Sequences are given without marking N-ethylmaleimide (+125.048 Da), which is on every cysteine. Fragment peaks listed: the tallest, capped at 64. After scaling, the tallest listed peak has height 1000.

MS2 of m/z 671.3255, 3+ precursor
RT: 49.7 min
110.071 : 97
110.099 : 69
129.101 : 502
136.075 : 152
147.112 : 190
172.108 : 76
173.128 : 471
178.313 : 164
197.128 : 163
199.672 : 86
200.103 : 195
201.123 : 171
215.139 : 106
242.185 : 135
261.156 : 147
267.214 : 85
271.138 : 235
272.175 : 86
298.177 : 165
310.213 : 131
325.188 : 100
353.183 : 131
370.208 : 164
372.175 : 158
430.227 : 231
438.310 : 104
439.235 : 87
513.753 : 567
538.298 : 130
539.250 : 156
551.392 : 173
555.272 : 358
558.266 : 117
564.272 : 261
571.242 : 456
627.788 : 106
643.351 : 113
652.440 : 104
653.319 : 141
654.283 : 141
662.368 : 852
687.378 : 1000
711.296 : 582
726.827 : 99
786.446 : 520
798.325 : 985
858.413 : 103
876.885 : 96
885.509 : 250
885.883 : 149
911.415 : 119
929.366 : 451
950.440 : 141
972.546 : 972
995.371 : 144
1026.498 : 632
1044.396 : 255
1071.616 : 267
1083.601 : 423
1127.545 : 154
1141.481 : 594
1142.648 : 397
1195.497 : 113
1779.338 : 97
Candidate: KLPVLTTNTDMSGDDYNK
Probability correct: 0.99
PTMs: none | Elemental formula: C85H138N22O32S | Monoisotopic mass: 2010.9568 Da | Bond coverage: 12 of 17
Fragment matches:
y7 798.325
y6 711.296
y1-H2O 129.101
y8 929.366
b10 1083.601
y9 1044.396
int LTTN 430.227
y1 147.112
b5 551.392
y4 539.250
imm Y 136.075
y16²⁺ 885.883
y2 261.156
y5 654.283
b2 242.185
int LPV 310.213
b6 652.440
b4 438.310
y16-H2O²⁺ 876.885

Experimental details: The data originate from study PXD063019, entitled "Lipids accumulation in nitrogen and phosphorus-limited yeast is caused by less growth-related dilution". Species listed for the study: Yarrowia lipolytica and Rhodotorula toruloides. Sample details: strain: IFO0880; material: cells; method: label-free data-dependent acquisition, Orbitrap Fusion Lumos. Protein digestion was performed with trypsin. Fragmentation was done with HCD.